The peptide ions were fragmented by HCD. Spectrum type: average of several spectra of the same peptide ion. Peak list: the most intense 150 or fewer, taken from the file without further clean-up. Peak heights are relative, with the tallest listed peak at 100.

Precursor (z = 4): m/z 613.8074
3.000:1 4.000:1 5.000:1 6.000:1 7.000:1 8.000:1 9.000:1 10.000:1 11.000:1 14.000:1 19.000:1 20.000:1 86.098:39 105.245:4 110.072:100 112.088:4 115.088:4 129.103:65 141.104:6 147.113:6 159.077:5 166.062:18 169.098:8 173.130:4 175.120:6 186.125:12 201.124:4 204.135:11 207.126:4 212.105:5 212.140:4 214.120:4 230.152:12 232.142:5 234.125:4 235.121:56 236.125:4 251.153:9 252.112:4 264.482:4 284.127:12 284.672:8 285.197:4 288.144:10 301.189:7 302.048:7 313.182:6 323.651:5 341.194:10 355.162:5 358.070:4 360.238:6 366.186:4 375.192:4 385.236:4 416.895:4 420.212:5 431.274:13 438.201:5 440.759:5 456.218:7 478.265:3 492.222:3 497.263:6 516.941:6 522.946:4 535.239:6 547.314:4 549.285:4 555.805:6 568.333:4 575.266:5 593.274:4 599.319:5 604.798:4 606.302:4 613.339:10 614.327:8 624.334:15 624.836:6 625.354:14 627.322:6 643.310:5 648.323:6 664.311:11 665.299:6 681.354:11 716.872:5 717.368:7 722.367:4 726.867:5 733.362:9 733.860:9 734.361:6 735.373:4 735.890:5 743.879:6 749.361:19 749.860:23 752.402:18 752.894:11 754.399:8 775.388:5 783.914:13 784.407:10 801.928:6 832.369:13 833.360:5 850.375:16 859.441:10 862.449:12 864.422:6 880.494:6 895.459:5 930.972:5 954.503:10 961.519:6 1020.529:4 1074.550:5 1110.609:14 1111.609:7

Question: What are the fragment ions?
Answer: y1 +K at 147.113, y3 +GR at 360.238, y4 +A at 431.274, y5 +H at 568.333, y5++ at 284.672, y6 +G at 625.354, y6++ at 313.182, y7 +E at 754.399, y9 +SL at 954.503, y11 +GV at 1110.609, y11++ at 555.805, y12++ +H at 624.334, y13++ +N at 681.354, y14++ +A at 716.872, y15++ +A at 752.402, y16++ +V at 801.928, y17++ +D at 859.441, b2 +HP at 235.121, b5 +ADA at 492.222, b6 +T at 593.274, b7 +A at 664.311, b9 +AD at 850.375, b16++ at 749.860, y1-H2O at 129.103, y15-NH3++ at 743.879, b3-H2O at 288.144, b6-H2O at 575.266, b7-H2O++ at 323.651, b9-H2O at 832.369, a2 at 207.126, PA-CO internal at 141.104, PA internal at 169.098, SL-CO internal at 173.130, SL internal at 201.124, NH internal at 252.112, PAD internal at 284.127, PADA internal at 355.162, PADAT internal at 456.218, immonium L/I at 86.098, immonium H at 110.072, immonium R-NH3 at 112.088, b2 isotope at 236.125, y12++ isotope at 624.836, y14++ isotope at 717.368, y15++ isotope at 752.894, b9-H2O isotope at 833.360, y11 isotope at 1111.609

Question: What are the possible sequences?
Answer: HPADATAADVAANHGVSLEGHAGRK - 99%

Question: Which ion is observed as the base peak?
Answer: m/z 110.072 corresponds to immonium H, i.e. the immonium ion of histidine.

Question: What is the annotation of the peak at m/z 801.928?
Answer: The ion at m/z 801.928 is y16++, corresponding to the last 16 residues (VAANHGVSLEGHAGRK), charge 2+.

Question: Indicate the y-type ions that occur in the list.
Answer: y1, y3, y4, y5, y6, y7, y9, y11, y12, y13, y14, y15, y16 and y17.

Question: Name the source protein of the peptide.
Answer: Low molecular weight protein-tyrosine-phosphatase Etp (etp, P0ACZ2), residues 47 to 71.